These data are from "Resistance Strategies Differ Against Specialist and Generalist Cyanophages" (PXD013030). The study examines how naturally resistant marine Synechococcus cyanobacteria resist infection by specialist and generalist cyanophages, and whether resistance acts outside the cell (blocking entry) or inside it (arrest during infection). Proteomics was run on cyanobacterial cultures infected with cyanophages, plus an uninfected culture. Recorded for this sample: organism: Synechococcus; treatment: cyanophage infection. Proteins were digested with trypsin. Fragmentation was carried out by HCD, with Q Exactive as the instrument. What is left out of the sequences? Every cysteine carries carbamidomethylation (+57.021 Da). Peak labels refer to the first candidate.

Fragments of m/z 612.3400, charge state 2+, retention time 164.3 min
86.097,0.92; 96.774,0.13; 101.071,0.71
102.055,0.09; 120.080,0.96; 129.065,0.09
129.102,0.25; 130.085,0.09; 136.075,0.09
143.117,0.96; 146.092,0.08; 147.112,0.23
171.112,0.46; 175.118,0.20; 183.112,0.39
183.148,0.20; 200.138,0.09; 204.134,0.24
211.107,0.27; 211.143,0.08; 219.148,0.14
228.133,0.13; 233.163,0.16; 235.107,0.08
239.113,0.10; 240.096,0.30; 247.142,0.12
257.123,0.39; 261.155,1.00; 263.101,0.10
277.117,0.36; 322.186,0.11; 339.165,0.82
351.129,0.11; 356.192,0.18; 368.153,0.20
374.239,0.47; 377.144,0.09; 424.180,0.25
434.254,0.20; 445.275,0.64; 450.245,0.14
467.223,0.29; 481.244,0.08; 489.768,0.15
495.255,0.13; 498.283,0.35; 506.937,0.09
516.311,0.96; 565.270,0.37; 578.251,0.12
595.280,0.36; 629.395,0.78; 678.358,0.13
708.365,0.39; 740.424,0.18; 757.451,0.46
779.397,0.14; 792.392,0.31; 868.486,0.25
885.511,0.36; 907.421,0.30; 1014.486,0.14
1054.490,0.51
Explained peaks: 147.112 is y1+ +K, 204.134 is y2+ +G, 261.155 is y3+ +G, 374.239 is y4+ +L, 445.275 is y5+ +A, 516.311 is y6+ +A, 629.395 is y7+ +L, 757.451 is y8+ +Q, 885.511 is y9+ +Q, 211.107 is b2+ +(pyro)-QV, 339.165 is b3+ +Q, 467.223 is b4+ +Q, 595.280 is b5+ +Q, 708.365 is b6+ +L, 779.397 is b7+ +A, 129.102 is y1-H2O+, 130.085 is y1-NH3+, 740.424 is y8-NH3+, 868.486 is y9-NH3+, 578.251 is b5-NH3+, 183.112 is a2+, 143.117 is internal-LG-CO, 171.112 is internal-LG, 200.138 is internal-VQ-CO, 228.133 is internal-VQ, 257.123 is internal-QQ, 356.192 is internal-VQQ, 86.097 is immonium L/I, 101.071 is immonium Q
Matches:
1) (pyro)-QVQQQLAALGGK - confident
Mods: cyclisation to pyroglutamate on the N-terminus
Molecular formula: C53H90N16O17
Theoretical neutral mass: 1222.6670 Da
Mass error: -1.3 ppm
Bond coverage: 10 of 11
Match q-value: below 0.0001
Residues the ladder does not order: Q1-V2